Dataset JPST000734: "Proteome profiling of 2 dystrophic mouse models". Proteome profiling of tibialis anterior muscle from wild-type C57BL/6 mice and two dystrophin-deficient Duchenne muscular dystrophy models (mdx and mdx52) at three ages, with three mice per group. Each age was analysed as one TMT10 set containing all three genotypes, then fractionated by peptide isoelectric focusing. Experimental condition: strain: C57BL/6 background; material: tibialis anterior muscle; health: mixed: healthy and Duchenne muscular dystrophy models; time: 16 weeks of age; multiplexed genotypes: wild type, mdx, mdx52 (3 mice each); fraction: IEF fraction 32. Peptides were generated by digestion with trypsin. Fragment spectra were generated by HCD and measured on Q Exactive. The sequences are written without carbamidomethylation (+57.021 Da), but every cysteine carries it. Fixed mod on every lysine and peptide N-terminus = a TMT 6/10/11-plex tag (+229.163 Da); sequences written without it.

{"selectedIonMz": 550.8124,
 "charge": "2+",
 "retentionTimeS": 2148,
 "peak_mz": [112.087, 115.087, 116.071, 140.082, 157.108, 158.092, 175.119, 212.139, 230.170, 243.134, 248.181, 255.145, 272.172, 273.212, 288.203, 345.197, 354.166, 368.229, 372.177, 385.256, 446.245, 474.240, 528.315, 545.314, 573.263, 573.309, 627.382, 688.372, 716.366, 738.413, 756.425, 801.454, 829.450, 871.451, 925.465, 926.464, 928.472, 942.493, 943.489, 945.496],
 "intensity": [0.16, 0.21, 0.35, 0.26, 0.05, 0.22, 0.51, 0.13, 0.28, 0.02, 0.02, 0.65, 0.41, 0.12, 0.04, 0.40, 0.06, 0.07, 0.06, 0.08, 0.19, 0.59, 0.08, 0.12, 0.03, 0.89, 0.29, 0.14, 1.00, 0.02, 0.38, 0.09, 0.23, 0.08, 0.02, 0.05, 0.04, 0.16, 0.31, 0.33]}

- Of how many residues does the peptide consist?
  The peptide has 7 residues.

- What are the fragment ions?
  - y1 +R, 175.12
- y2 +P, 272.17
- y3 +L, 385.26
- y4 +E(+14.02), 528.32
- y5 +V, 627.38
- y6 +E, 756.43
- b1 +D, 345.20
- b2 +E, 474.24
- b3 +V, 573.31
- b4 +E(+14.02), 716.37
- b5 +L, 829.45
- y1-H2O, 157.11
- y1-NH3, 158.09
- y2-NH3, 255.15
- y3-NH3, 368.23
- y6-H2O, 738.41
- a2, 446.25
- a3, 545.31
- a4, 688.37
- a5, 801.45
- VE(+14.02) internal, 243.13
- EVE(+14.02)-H2O internal, 354.17
- EVE(+14.02) internal, 372.18
- imm(R-NH3), 112.09
- intact tag, 230.17

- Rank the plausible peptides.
  DEVE(+14.02)LPR, probability 90%

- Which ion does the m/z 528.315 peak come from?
  For m/z 528.315, the assignment is y4: the last 4 residues (ELPR), charge 1+.